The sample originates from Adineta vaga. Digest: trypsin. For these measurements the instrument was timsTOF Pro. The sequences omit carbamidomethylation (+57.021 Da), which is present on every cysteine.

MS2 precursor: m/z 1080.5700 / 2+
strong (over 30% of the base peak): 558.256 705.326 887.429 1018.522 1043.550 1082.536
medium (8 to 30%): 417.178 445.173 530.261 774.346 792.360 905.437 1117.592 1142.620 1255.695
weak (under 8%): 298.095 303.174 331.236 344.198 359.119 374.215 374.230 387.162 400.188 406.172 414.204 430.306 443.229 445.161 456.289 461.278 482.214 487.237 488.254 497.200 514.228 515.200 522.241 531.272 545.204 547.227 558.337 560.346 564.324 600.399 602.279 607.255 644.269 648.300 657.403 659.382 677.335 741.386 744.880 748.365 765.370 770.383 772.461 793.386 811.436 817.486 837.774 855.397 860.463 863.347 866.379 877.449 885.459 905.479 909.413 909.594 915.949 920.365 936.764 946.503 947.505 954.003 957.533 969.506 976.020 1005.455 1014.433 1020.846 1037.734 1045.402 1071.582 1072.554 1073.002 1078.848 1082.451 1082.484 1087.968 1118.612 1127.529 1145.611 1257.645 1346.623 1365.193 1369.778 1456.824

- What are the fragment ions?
  y2 (303.174) | y3 (374.215) | a4 (417.178) | b4 (445.173) | int(IFSI) (461.278) | a5 (530.261) | b5 (558.256) | y5 (558.337) | y6 (659.382) | a6 (677.335) | b6 (705.326) | b7-18 (774.346) | b7 (792.360) | a8 (877.449) | b8-18 (887.429) | b8 (905.437) | y9 (946.503) | y9 13C (947.505) | b9 (1018.522) | y10 (1043.550) | b10 (1117.592) | y11 (1142.620) | y12 (1255.695)

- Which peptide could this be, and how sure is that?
  (pyro)-QADFIFSILVPSEATALAQR
Estimated probability: 99%

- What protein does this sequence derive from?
  Phosphogluconate dehydrogenase NAD-binding putative C-terminal domain-containing protein (XAT740_LOCUS40815, A0A815UV31, Adineta ricciae), residues 140 to 159.

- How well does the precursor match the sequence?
  A theoretical m/z of 1080.5704 puts the error at -0.4 ppm.

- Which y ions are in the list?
  y2, y3, y5, y6, y9, y10, y11 and y12.